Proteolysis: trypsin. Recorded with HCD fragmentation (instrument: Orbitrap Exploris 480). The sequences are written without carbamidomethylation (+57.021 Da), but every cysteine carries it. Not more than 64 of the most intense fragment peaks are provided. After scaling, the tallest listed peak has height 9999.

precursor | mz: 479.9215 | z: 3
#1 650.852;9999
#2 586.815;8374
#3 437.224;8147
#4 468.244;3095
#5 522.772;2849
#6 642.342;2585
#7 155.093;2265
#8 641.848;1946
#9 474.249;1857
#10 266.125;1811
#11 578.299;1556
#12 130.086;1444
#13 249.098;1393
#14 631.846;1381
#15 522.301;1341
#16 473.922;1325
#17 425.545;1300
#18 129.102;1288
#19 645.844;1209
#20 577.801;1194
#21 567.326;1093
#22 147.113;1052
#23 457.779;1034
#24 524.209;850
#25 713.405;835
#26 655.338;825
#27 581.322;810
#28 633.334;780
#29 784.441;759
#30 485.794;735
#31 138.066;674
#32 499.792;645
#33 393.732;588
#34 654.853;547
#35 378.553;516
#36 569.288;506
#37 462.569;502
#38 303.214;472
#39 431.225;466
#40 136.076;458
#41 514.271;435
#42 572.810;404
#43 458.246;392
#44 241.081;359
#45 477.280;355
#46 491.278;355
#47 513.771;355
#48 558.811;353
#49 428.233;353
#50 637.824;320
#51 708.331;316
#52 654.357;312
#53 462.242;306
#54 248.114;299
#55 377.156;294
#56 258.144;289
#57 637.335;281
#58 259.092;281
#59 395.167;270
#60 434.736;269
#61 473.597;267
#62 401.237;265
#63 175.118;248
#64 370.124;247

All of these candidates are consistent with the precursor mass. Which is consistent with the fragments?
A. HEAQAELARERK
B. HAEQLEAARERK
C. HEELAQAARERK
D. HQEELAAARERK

Selected: D, HQEELAAARERK. How many b and y ions match? 3 for A, 4 for B, 4 for C and 10 for D.

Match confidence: confident, 99%
Explained peaks: 147.113: y1, 303.214: y2, 401.237: y7++, 457.779: y8++, 522.301: y9++, 650.852: y11++, 266.125: b2, 395.167: b3, 524.209: b4, 708.331: b6, 129.102: y1-H2O, 130.086: y1-NH3, 713.405: y6-NH3, 784.441: y7-NH3, 641.848: y11-H2O++, 642.342: y11-NH3++, 248.114: b2-H2O, 249.098: b2-NH3, 377.156: b3-H2O, 473.922: parent-H2O+++, 474.249: parent-NH3+++, 241.081: int EE-H2O, 259.092: int EE